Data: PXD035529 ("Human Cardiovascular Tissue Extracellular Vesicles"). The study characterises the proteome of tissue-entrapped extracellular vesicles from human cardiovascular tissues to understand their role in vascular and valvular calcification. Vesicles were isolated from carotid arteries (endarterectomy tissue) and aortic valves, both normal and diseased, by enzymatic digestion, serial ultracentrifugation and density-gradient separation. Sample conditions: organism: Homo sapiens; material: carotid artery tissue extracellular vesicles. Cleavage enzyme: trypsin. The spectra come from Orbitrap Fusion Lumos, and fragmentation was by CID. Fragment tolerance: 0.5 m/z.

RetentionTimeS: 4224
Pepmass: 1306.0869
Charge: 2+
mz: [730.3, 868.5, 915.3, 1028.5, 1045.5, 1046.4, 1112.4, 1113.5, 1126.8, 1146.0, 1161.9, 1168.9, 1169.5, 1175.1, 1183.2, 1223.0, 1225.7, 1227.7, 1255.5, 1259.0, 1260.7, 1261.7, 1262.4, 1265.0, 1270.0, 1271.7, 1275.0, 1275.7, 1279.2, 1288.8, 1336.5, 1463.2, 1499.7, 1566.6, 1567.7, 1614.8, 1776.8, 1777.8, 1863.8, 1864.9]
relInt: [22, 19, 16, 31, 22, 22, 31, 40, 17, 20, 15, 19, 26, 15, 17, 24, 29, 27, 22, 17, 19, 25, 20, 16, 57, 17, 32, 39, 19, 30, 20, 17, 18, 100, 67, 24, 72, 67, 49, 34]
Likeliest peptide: LDEYLNSPLPDEIDENSM(diox)EDIK
Confidence: long shot
Neutral mass: 2610.159 Da
Identified fragments: {"y7": 868.5, "y9": 1112.4, "y10": 1225.7, "y13": 1566.6, "y15": 1776.8, "y16": 1863.8, "b9": 1045.5, "b13": 1499.7, "b14": 1614.8, "y11-18": 1336.5, "y20-18(2+)": 1183.2, "b6-18": 730.3, "b8-17": 915.3, "b9-17": 1028.5, "y13+i": 1567.7, "y15+i": 1777.8, "y16+i": 1864.9}